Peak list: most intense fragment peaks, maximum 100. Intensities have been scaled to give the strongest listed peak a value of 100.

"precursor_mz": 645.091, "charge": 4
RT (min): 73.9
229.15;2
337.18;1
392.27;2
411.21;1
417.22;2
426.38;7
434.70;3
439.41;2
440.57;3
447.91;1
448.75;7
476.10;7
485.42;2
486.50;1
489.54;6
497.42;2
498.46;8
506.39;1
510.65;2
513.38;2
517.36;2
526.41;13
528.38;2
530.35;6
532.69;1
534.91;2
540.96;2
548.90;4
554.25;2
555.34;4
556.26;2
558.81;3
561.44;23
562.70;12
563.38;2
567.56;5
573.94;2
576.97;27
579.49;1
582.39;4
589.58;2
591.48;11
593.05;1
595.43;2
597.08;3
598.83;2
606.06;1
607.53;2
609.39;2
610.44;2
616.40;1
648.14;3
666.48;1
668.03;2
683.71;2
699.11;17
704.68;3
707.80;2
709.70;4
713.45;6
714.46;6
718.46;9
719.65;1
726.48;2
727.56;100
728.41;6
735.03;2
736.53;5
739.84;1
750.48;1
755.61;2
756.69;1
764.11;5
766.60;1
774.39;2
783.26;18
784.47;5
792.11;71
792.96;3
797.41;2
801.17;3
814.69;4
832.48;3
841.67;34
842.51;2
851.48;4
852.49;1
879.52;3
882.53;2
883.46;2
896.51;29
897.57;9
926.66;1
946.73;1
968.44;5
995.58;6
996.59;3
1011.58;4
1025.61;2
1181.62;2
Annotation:
530.35: y5
714.46: y7 +AI
851.48: y8 +H
426.38: y8²⁺
526.41: y10²⁺ +TV
576.97: y11²⁺ +T
699.11: y13²⁺ +LM
727.56: y14²⁺ +G
792.11: y15²⁺ +E
841.67: y16²⁺ +V
726.48: b6
896.51: b8 +GI
448.75: b8²⁺
995.58: b9 +V
498.46: b9²⁺
562.70: b10²⁺ +E
1181.62: b11 +G
591.48: b11²⁺
713.45: b13²⁺ +LM
764.11: b14²⁺ +T
814.69: b15²⁺ +T
718.46: y14-H2O²⁺
879.52: b8-NH3
561.44: y16³⁺ or b5-H2O
852.49: y8 M+1
897.57: b8 M+1
996.59: b9 M+1
Possible peptides: {"VIHDNFGIVEGLMTTVHAITAT[Dehydrated]QK": "60%", "VIHDNFGIVEGLMTTVHAIT[Dehydrated]ATQK": "30%", "other": "10%"}
The doubt is over which residue is modified.

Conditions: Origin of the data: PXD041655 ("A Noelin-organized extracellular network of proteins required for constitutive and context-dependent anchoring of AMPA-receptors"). The study's record names Mus musculus and Rattus norvegicus. Conditions of this sample: method: Orbitrap Elite, nanoLC-MS/MS, CID top-10, positive; genotype: wild type; treatment: affinity purification with anti-GluA1-4 antibody mix. The enzyme used for digestion was trypsin. The technique used to fragment the peptides was CID. Low-resolution MS/MS; allow 0.5 m/z on fragment masses.